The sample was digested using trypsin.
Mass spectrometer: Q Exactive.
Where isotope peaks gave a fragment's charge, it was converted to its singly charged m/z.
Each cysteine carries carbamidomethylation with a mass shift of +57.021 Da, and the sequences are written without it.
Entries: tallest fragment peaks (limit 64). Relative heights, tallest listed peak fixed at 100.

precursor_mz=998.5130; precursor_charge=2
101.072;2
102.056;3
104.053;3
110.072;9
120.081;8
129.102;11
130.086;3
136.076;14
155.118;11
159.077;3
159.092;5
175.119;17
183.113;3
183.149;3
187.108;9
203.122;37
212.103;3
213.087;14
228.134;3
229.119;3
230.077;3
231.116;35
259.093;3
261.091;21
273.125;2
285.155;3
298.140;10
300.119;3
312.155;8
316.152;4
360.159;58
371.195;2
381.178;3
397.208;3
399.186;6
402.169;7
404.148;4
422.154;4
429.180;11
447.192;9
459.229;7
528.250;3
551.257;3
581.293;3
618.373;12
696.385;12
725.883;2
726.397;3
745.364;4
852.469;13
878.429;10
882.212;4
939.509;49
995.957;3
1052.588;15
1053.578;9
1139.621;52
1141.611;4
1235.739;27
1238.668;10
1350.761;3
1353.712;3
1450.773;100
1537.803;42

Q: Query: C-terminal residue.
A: Arginine (R).

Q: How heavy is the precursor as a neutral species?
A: 1995.011 Da, found by subtracting 1.00728 from the m/z and multiplying the difference by 2.

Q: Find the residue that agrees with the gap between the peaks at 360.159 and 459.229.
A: The observed gap, 99.070, agrees with the residue mass of valine (V), 99.068.

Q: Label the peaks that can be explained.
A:
175.119 → y1 +R
696.385 → y5
852.469 → y7 +GV
939.509 → y8 +S
1052.588 → y9 +I
1139.621 → y10 +S
1353.712 → y12 +DV
1450.773 → y13 +P
725.883 → y13^2
1537.803 → y14 +S
231.116 → b2 +VM
360.159 → b3 +E
459.229 → b4 +V
528.250 → b5-18
203.122 → a2
187.108 → internal VS
213.087 → internal PD
229.119 → internal EV
261.091 → internal ME
298.140 → internal EVS-18
300.119 → internal SPD
312.155 → internal PDV
316.152 → internal EVS
399.186 → internal VSPD
447.192 → internal MEVS
101.072 → imm Q
102.056 → imm E
104.053 → imm M
120.081 → imm F

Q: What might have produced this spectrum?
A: VMEVSPDVSISGVFQFVR
Confidence in the match: 0.99

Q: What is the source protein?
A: tRNA ligase phosphodiesterase domain-containing protein (Tb08.26A17.20, Q57XG4), residues 830 to 847.